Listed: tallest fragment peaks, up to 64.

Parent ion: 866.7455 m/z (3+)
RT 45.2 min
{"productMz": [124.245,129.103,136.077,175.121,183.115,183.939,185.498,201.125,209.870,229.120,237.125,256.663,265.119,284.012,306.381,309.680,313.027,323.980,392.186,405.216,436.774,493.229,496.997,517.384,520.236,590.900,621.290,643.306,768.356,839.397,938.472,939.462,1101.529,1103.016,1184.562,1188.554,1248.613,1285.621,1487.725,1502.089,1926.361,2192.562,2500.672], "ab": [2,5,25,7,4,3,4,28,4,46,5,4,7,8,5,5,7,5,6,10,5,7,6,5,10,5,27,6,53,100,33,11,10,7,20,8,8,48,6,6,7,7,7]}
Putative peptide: EILANDQGNRTTPSYVAFTDTER
Posterior probability: 0.45
Next best: EIIANDQGNRTTPSYVAFTDTER - 0.45
I/L variants: identical fragment masses.
Observed mass: 2597.215 Da
Peak annotations for the first candidate:
- 175.121: y_1
- 405.216: y_3
- 520.236: y_4
- 621.290: y_5
- 768.356: y_6
- 839.397: y_7
- 938.472: y_8
- 1101.529: y_9
- 1188.554: y_10
- 1285.621: y_11
- 643.306: y_11^2
- 1487.725: y_13
- 136.077: Y immonium

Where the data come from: Organism: Homo sapiens. Method used for fragmentation: HCD.